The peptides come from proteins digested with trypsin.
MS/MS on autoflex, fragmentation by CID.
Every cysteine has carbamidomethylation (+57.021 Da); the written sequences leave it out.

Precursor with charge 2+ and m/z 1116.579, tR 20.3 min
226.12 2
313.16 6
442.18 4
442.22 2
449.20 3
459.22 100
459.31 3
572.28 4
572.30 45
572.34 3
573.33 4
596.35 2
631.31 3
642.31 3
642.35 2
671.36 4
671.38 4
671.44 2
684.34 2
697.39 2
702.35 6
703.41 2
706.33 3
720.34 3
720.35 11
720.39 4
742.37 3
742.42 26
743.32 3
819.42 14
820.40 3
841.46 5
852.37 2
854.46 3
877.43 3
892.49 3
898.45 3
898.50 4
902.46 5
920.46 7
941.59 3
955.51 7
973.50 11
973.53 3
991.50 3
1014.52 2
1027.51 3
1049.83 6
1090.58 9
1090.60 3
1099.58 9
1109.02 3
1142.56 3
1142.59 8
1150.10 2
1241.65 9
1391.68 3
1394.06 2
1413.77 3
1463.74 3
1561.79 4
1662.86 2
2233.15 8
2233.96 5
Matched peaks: 226.12 (internal-PQ) | 449.20 (internal-DYAV) | 459.22 (y4) | 572.30 (y5) | 631.31 (b6-18) | 671.38 (y6) | 702.35 (b7-18) | 720.35 (b7) | 742.42 (y7) | 819.42 (b8) | 841.46 (y8) | 898.50 (y9) | 902.46 (b9-18) | 920.46 (b9) | 973.50 (b10-18) | 991.50 (b10) | 1090.58 (b11) | 1142.56 (y11) | 1241.65 (y12) | 1391.68 (b14) | 1561.79 (b16)
Hits:
1) IDYAVSAVTAVEDGVAVIPQSQ - 99%
Mods: none | Molecular formula: C98H158N24O35 | Theoretical neutral mass: 2231.1321 Da | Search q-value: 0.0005 | Stretches of unproven order: I1-A7, E12-D13, P19-Q22